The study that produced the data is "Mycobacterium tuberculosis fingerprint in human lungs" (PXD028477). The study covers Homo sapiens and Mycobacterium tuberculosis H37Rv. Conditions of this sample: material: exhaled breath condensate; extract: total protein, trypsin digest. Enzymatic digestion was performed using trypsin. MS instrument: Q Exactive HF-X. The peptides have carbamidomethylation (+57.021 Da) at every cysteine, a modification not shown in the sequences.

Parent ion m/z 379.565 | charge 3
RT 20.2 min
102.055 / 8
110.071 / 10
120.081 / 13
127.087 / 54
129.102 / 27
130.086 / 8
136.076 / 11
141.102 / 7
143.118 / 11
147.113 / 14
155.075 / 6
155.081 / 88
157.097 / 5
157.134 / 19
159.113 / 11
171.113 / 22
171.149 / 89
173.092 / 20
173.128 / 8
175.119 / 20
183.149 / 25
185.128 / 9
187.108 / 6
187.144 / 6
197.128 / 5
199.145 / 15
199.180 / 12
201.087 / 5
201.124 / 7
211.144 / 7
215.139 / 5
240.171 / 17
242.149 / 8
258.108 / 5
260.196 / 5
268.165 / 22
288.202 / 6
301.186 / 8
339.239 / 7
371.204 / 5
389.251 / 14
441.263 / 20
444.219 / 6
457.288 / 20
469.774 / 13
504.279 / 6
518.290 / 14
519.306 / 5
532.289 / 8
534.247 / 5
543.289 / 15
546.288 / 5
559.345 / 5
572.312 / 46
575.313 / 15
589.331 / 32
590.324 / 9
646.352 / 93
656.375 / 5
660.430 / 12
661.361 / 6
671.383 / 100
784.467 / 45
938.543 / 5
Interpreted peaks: 129.102 [y1-H2O], 130.086 [y1-NH3], 147.113 [y1], 171.149 [a2], 187.108 [y2-NH3], 199.145 [b2], 268.165 [internal GPI], 301.186 [y3], 371.204 [internal VDR], 441.263 [y8++], 457.288 [y4], 469.774 [y9++], 519.306 [y10++], 572.312 [y5], 671.383 [y6], 784.467 [y7], 938.543 [y9]
Peptide call: VVGPIVDRPGK
Match confidence: 99%
Chemical formula: C51H89N15O14; Calculated monoisotopic mass: 1135.6713 Da; Share of listed intensity explained: 39%; Cleavages seen: 9 of 10; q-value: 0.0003; Organism: Mycobacterium tuberculosis; Observed mass: 1135.673 Da; Order not fixed by the main ion series: P9-G10